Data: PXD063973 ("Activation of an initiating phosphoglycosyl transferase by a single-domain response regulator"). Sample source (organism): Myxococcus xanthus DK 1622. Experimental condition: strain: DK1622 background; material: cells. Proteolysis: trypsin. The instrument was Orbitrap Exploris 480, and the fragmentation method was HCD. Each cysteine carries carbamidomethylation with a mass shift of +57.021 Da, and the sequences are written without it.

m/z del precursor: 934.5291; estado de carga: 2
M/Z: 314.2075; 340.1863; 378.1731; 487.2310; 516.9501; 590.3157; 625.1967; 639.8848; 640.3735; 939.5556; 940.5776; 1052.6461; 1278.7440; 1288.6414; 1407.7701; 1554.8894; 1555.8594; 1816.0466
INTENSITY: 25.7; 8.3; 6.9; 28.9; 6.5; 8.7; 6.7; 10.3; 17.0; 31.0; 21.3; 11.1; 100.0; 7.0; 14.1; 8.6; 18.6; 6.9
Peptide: TLVFEPELPVVENILR - 90%
Modified residues: none
Precursor mass error: -1.0 ppm
Explained intensity: 62%
Bond coverage: 5 of 15
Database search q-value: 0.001
Organism: Myxococcus xanthus
Cleavage: one end was not made by the enzyme
Order not fixed by the main ion series: T1-V3, P6-E7, P9-R16
Labelled peaks:
ion	m/z
b3	314.2075
int PEL	340.1863
b5	590.3157
y11²⁺	639.8848
y8	939.5556
y9	1052.6461
y11	1278.7440
y12	1407.7701